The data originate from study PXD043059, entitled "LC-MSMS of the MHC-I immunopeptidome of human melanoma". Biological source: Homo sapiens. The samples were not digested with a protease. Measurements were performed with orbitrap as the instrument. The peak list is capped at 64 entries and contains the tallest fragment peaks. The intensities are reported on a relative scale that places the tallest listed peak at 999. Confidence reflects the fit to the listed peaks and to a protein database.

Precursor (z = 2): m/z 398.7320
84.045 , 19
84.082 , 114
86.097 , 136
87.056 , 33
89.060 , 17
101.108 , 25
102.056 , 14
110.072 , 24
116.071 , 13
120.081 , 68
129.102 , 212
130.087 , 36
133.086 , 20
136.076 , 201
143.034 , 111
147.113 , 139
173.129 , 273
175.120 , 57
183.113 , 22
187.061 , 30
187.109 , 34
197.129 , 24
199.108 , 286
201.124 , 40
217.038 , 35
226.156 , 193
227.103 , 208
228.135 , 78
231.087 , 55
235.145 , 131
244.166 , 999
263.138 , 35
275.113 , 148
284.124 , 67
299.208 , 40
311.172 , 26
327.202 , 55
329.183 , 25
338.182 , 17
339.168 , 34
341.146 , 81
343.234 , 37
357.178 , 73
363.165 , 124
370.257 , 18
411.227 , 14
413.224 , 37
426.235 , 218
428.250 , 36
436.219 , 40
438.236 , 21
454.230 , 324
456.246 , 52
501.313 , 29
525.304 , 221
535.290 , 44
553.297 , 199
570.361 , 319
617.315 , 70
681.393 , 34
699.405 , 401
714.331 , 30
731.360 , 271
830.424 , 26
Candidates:
  PEGGLVPK | 99%
Chemical formula: C36H61N9O11
Theoretical neutral mass: 795.4491 Da
Precursor mass error: +0.5 ppm
Bond coverage: 7 of 7
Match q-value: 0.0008
Observed mass: 795.449 Da
Residues whose order the peaks leave open: none
Fragment ions:
84.05: imm(E-H2O)
84.08: imm(K-NH3)
86.10: imm(L/I)
101.11: imm(K)
102.06: imm(E)
129.10: y1-H2O
130.09: y1-NH3
147.11: y1
197.13: internal VP
199.11: a2
226.16: y2-H2O
227.10: b2
228.14: internal GGL
244.17: y2
284.12: b3
327.20: internal GGLV
341.15: b4
343.23: y3
357.18: internal EGGL
426.24: a5
436.22: b5-H2O
454.23: b5
525.30: a6
535.29: b6-H2O
553.30: b6
570.36: y6
681.39: y7-H2O
699.41: y7